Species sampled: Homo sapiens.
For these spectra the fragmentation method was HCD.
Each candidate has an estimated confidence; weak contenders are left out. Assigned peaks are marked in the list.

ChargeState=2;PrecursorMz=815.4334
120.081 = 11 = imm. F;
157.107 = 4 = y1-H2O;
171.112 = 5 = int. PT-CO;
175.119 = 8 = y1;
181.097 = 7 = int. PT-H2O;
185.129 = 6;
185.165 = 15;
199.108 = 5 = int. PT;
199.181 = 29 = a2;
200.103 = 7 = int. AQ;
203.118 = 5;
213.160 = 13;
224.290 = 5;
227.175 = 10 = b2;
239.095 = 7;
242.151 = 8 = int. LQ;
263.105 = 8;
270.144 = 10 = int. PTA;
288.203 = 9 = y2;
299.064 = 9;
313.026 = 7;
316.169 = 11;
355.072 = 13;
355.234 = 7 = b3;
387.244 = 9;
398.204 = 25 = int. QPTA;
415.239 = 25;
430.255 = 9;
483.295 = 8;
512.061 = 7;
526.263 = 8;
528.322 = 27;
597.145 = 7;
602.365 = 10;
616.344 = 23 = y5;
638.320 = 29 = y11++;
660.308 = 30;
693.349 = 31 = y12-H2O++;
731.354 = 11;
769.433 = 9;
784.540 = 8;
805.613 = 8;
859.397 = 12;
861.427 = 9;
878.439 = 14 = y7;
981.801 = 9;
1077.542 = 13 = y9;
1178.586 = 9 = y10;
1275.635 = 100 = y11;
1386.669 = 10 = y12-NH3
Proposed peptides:
  LLQPTAQFDAQELR | high
Mods: none
Calculated monoisotopic mass: 1628.8522 Da
Backbone bonds with an ion: 8 of 13
Taxon: Homo sapiens
Precursor neutral mass: 1628.852 Da